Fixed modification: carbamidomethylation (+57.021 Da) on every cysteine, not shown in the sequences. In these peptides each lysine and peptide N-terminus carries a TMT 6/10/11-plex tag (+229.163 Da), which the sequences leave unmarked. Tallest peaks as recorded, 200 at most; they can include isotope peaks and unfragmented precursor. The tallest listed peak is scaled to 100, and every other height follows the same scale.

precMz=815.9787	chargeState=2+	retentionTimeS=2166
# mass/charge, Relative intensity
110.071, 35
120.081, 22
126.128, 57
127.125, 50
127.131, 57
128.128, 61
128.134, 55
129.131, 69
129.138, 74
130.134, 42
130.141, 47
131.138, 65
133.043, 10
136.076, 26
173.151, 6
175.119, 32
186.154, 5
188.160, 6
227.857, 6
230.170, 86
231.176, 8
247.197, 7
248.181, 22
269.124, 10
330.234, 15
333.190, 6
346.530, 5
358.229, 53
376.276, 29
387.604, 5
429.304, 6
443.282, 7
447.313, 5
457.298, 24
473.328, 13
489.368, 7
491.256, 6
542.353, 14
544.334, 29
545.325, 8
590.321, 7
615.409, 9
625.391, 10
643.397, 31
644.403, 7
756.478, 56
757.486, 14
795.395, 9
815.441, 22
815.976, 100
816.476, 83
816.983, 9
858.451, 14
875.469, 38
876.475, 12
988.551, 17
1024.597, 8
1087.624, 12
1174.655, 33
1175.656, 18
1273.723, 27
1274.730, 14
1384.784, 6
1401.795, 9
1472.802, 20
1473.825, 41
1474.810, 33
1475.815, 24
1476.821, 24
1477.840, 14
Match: QVSVLPGNVGYLR
Confidence: 0.99
Other possibilities: none found
Mods: only the fixed ones
Error: +1.4 ppm
Bond coverage: 7 of 12
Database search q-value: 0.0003
From protein: Retinol-binding protein 3 (RBP3, P10745)
Protein positions: 431-443
Measured neutral mass: 1629.943 Da
Termini: one end was not made by the enzyme
Stretches of unproven order: P6-N8, V9-L12
Identified fragments: tag reporter at 126.128 | tag reporter at 127.125 | tag reporter at 127.131 | tag reporter at 128.128 | tag reporter at 128.134 | tag reporter at 129.131 | tag reporter at 129.138 | tag reporter at 130.134 | tag reporter at 130.141 | tag reporter at 131.138 | Y immonium at 136.076 | y1 at 175.119 | tag ion at 230.170 | tag ion iso1 at 231.176 | int. PGN at 269.124 | a1 at 330.234 | b1 at 358.229 | a2 at 429.304 | b2 at 457.298 | y4-NH3 at 491.256 | b3 at 544.334 | y5-NH3 at 590.321 | b4-H2O at 625.391 | b4 at 643.397 | b4 iso1 at 644.403 | b5 at 756.478 | b5 iso1 at 757.486 | precursor^2 at 815.976 | precursor^2 iso1 at 816.476 | precursor^2 iso2 at 816.983 | y8-NH3 at 858.451 | y8 at 875.469 | y8 iso1 at 876.475 | y9 at 988.551 | b8 at 1024.597 | y10 at 1087.624 | y11 at 1174.655 | y11 iso1 at 1175.656 | y12 at 1273.723 | y12 iso1 at 1274.730

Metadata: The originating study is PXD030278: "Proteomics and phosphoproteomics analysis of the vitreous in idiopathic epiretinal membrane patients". The origin of the sample is Homo sapiens. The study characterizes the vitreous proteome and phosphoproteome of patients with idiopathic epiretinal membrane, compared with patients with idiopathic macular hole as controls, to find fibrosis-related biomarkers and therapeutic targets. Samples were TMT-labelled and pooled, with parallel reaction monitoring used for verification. Sample details: material: vitreous humor. Proteolysis: trypsin. Instrument: Orbitrap Exploris 480, HCD.